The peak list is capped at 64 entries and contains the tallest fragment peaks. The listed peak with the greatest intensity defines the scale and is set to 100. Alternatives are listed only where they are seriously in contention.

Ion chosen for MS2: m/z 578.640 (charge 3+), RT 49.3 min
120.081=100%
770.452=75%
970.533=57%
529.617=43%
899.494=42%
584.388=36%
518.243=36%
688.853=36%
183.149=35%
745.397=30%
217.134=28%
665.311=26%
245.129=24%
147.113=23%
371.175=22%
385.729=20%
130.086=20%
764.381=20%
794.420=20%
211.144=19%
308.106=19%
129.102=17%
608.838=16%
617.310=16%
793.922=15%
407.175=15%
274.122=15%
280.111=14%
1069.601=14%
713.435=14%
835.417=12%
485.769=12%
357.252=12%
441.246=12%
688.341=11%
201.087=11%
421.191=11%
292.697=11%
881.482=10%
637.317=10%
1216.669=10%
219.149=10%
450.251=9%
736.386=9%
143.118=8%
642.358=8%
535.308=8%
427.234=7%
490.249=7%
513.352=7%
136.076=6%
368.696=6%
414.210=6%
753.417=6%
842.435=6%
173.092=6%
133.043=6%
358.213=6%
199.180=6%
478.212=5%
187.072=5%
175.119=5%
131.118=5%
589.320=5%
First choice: FPLC(cam)FVAEGEARPLK, 99%
Mods: carbamidomethylation on C4
Bond coverage: 13 of 14
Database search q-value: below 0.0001
Protein match: RNA chaperone ProQ (proQ, Q7N3N2)
Precursor neutral mass: 1732.898 Da
Peak assignments:
120.081 → imm F
129.102 → y1-H2O
130.086 → y1-NH3
133.043 → imm C(cam)
147.113 → y1
173.092 → AE-CO internal
183.149 → PL-CO internal
187.072 → EG internal
201.087 → AE internal
211.144 → PL internal
217.134 → a2
245.129 → b2
274.122 → LC(cam) internal
280.111 → C(cam)F-CO internal
292.697 → y5++
308.106 → C(cam)F internal
357.252 → y3
358.213 → b3
371.175 → PLC(cam) internal
385.729 → y7++
407.175 → C(cam)FV internal
414.210 → GEAR internal
421.191 → LC(cam)F internal
441.246 → y8-H2O++
450.251 → y8++
478.212 → C(cam)FVA internal
485.769 → y9++
490.249 → a4
513.352 → y4
518.243 → b4
529.617 → y14+++
535.308 → y10++
584.388 → y5
608.838 → y11++
617.310 → PLC(cam)FV internal
637.317 → a5
665.311 → b5
688.341 → PLC(cam)FVA internal
688.853 → y12++
713.435 → y6
736.386 → y13-H2O++
745.397 → y13++
764.381 → b6
770.452 → y7
793.922 → y14++
794.420 → y14++ 13C
835.417 → b7
881.482 → y8-H2O
899.494 → y8
970.533 → y9
1069.601 → y10
1216.669 → y11

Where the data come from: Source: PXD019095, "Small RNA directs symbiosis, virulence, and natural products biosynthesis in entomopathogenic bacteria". The sample analysed here came from Photorhabdus laumondii. The peptides result from digestion with trypsin. MS used: Q Exactive.